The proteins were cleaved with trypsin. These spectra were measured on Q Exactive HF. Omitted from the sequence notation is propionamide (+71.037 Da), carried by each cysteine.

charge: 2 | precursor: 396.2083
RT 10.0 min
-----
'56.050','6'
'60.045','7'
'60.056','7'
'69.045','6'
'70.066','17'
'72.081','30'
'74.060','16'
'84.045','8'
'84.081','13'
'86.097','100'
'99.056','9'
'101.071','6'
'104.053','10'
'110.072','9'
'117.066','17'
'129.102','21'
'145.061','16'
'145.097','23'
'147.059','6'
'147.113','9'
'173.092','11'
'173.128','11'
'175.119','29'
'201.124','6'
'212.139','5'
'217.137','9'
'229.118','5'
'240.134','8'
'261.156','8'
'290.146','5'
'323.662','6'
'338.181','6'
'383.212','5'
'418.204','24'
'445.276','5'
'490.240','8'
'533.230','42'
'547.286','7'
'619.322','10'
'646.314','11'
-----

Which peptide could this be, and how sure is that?
TACAINK, probability 0.95

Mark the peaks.
147.113 → y1 +K
261.156 → y2 +N
445.276 → y4 +AI
619.322 → y5 +C
173.092 → b2 +TA
129.102 → y1-H2O
74.060 → a1
145.097 → a2
84.081 → immonium K-NH3
86.097 → immonium L/I

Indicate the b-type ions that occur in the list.
b2.